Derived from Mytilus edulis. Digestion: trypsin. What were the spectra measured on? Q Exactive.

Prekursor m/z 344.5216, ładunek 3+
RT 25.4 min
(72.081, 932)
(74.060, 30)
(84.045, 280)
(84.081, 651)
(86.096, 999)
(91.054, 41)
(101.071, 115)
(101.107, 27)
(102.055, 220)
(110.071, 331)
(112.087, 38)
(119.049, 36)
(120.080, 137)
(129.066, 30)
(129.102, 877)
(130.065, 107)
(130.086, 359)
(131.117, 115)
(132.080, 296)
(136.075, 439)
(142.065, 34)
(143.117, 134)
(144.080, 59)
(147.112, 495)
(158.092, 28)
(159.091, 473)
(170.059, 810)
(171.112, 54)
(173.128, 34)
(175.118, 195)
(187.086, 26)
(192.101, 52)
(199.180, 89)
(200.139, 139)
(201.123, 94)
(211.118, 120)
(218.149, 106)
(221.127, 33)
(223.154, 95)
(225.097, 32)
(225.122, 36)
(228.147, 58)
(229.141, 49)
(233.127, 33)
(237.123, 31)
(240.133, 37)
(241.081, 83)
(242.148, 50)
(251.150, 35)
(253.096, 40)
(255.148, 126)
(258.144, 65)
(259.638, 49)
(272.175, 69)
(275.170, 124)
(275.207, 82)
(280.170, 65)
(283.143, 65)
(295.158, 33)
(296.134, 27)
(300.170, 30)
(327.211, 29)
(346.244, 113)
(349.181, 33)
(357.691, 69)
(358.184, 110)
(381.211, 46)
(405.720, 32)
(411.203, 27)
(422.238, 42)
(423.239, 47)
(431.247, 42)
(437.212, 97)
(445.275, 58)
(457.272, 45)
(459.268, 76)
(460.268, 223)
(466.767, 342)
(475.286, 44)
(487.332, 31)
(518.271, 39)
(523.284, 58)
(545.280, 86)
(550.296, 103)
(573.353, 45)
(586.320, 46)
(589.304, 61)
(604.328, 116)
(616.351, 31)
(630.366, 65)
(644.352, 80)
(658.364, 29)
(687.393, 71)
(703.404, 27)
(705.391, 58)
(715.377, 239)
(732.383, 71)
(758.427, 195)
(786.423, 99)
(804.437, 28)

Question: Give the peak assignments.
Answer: 147.11 -> y1 +K, 74.06 -> y1++, 275.21 -> y2 +K, 346.24 -> y3 +A, 475.29 -> y4 +E, 604.33 -> y5 +E, 732.38 -> y6 +Q, 423.24 -> y7++ +L, 300.17 -> b2 +WL, 129.10 -> y1-H2O, 130.09 -> y1-NH3, 457.27 -> y4-H2O, 229.14 -> y4-H2O++, 586.32 -> y5-H2O, 357.69 -> y6-H2O++, 358.18 -> y6-NH3++, 411.20 -> b3-NH3, 272.18 -> a2, 84.05 -> immonium E-H2O, 84.08 -> immonium K-NH3, 86.10 -> immonium L/I, 101.07 -> immonium Q, 101.11 -> immonium K, 102.06 -> immonium E, 159.09 -> immonium W

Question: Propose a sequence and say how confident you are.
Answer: WLQEEAKK
Conf.: almost certain, 99%
Probably mixed in: VARPYGLGAK (3+), giving 171.11 -> b2, 218.15 -> y2, 275.17 -> y3, 327.21 -> b3, 445.28 -> y5, 644.35 -> b6, 705.39 -> y7